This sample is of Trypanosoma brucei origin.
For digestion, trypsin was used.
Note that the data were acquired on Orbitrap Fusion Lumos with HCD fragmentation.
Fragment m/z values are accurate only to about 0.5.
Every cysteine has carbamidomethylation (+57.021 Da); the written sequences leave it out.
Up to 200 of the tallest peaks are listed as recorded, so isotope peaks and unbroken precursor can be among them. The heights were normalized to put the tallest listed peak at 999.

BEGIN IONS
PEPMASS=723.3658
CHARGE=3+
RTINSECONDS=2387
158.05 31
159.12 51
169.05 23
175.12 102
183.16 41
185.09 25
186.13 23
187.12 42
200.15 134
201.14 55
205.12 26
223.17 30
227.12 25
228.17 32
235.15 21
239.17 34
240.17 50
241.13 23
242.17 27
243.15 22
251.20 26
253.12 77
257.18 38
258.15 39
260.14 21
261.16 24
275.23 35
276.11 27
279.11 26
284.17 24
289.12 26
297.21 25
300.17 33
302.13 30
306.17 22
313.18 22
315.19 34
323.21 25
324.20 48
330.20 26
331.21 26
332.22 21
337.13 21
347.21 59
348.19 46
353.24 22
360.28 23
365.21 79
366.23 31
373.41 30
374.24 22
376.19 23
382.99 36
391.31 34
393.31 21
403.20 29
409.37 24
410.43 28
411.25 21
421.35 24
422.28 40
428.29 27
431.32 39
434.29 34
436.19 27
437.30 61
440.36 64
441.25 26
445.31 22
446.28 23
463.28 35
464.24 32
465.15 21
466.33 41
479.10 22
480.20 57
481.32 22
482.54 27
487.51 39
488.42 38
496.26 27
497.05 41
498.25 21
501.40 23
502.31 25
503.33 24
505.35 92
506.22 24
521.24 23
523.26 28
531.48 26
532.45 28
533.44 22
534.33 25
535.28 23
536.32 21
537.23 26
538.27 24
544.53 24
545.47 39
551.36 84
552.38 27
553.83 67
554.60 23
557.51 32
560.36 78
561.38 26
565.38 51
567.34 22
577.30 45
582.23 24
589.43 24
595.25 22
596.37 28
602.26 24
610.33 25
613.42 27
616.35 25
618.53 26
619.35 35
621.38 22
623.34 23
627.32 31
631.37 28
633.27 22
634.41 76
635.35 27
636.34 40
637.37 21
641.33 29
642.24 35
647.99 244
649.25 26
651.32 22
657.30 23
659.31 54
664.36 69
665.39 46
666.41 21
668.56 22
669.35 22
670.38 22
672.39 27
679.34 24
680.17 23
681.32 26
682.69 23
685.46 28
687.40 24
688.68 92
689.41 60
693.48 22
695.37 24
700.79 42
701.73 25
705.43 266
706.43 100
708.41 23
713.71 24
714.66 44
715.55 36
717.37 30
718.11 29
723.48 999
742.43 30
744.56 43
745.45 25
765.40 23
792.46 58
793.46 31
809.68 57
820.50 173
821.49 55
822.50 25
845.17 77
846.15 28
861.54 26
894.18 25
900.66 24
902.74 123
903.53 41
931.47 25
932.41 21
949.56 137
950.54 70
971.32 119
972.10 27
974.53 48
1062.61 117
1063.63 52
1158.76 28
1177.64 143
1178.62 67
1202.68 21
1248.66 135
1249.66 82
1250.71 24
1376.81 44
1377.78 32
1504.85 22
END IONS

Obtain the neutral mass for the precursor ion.
Neutral mass: 2167.076 Da; formula: (m/z − 1.00728) × 3.

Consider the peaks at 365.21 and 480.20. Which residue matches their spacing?
The interval measures 114.99 and matches aspartate (D), residue mass 115.03.

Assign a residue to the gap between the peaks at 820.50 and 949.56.
Observed difference: 129.06. Matching residue: glutamate (E). Residue mass: 129.04.

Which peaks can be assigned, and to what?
[(175.12, "y1 +R"), (434.29, "y3 +MK"), (505.35, "y4 +A"), (634.41, "y5 +E"), (705.43, "y6 +A"), (820.50, "y7 +D"), (949.56, "y8 +E"), (1062.61, "y9 +L"), (1177.64, "y10 +D"), (589.43, "y10^2"), (393.31, "y10^3"), (1248.66, "y11 +A"), (1376.81, "y12 +K"), (688.68, "y12^2"), (1504.85, "y13 +Q"), (809.68, "y14^2 +I"), (845.17, "y15^2 +A"), (902.74, "y16^2 +D"), (971.32, "y17^2 +H"), (647.99, "y17^3"), (228.17, "b2 +NL"), (365.21, "b3 +H"), (480.20, "b4 +D"), (551.36, "b5 +A"), (664.36, "b6 +I"), (792.46, "b7 +Q"), (553.83, "b10^2 +KAD"), (687.40, "y6-18"), (931.47, "y8-18"), (347.21, "b3-18"), (463.28, "b4-17"), (1202.68, "b11-17"), (200.15, "a2"), (337.13, "a3"), (481.32, "b4 M+1"), (506.22, "y4 M+1"), (552.38, "b5 M+1"), (635.35, "y5 M+1"), (706.43, "y6 M+1"), (793.46, "b7 M+1"), (821.49, "y7 M+1"), (950.54, "y8 M+1"), (1063.63, "y9 M+1"), (1178.62, "y10 M+1"), (1249.66, "y11 M+1"), (1377.78, "y12 M+1")]

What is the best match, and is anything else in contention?
NLHDAIQKADLEDAEAMKR (near certain)

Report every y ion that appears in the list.
y1, y3, y4, y5, y6, y7, y8, y9, y10, y11, y12, y13, y14, y15, y16 and y17.

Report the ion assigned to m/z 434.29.
Ion y3 is the peak at m/z 434.29: the last 3 residues (MKR), charge 1+.

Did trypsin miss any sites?
After K8 and K18; 2 in total.

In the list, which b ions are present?
b2, b3, b4, b5, b6, b7 and b10.